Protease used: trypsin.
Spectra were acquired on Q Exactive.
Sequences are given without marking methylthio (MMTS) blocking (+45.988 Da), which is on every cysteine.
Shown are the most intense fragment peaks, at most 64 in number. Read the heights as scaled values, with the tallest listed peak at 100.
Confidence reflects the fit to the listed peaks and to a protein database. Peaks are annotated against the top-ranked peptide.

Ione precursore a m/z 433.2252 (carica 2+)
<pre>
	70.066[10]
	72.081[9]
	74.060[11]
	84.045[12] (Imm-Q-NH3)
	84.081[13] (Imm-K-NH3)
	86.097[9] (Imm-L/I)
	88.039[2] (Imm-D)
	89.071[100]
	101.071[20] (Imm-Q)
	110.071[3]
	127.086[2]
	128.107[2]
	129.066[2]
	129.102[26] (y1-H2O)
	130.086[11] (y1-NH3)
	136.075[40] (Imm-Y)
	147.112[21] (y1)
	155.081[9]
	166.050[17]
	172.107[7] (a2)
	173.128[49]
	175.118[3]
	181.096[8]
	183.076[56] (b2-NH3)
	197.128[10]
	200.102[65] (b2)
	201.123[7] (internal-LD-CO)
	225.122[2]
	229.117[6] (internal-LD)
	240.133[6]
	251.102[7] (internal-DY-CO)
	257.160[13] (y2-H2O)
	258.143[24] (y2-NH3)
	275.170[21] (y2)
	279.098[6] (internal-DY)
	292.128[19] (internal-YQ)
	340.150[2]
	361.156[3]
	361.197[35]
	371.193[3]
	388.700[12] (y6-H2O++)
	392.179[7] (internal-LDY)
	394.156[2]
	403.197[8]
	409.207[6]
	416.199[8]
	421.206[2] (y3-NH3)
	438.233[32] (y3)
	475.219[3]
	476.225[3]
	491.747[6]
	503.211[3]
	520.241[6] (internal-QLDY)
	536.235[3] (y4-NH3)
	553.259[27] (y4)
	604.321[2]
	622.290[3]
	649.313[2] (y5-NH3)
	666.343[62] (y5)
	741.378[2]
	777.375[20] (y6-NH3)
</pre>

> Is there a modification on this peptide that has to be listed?
No, there is none to report.

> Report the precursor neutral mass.
Subtract 1.00728 from the m/z and multiply the result by 2: 864.436 Da.

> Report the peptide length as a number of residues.
The peptide is 7 residues long.

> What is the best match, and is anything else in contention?
AQLDYQK
Confidence: 99%
Alternative assignments: -

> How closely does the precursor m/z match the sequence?
The m/z should be 433.2243 in theory, so the error is +2.0 ppm.

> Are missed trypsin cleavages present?
Zero missed sites.

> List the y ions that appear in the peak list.
y1, y2, y3, y4 and y5.

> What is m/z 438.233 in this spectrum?
For m/z 438.233, the assignment is y3: the last 3 residues (YQK), charge 1+.